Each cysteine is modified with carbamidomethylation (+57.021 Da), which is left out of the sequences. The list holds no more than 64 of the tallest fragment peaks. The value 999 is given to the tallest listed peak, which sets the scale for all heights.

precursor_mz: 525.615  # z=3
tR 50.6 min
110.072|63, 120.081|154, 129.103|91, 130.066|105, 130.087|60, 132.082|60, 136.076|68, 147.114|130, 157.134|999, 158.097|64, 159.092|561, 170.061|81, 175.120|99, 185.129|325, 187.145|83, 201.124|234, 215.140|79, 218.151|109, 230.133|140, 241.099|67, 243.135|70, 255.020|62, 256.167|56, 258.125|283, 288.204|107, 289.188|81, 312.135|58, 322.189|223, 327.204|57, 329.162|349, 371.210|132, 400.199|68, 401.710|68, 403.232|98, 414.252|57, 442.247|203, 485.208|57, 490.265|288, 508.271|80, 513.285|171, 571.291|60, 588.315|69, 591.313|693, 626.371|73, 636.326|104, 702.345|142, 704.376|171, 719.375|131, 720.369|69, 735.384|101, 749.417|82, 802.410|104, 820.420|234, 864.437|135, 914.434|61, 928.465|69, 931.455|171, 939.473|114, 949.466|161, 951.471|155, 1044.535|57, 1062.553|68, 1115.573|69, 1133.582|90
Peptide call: AIWAALQ[Deamidated]TQTSNAAK
Estimated probability: 0.99
Source protein: UDP-glucose:glycoprotein glucosyltransferase 1 (UGGT1, Q9NYU2); Protein's organism: Homo sapiens; Order not shown by the fragments: A1-I2
What each peak is: 147.114: y1, 218.151: y2, 289.188: y3, 403.232: y4, 490.265: y5, 591.313: y6, 719.375: y7, 820.420: y8, 949.466: y9, 1062.553: y10, 1133.582: y11, 185.129: b2, 371.210: b3, 442.247: b4, 513.285: b5, 626.371: b6, 129.103: y1-H2O, 130.087: y1-NH3, 201.124: y2-NH3, 702.345: y7-NH3, 802.410: y8-H2O, 401.710: y8-H2O²⁺, 931.455: y9-H2O, 1044.535: y10-H2O, 1115.573: y11-H2O, 157.134: a2, 414.252: a4, 215.140: internal LQ[Deamidated]-CO, 243.135: internal LQ[Deamidated], 256.167: internal AAL, 258.125: internal WA, 329.162: internal WAA, 159.092: imm(W)

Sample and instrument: The sample is from Homo sapiens. Proteins were subjected to digestion with trypsin. Peptide fragmentation: HCD.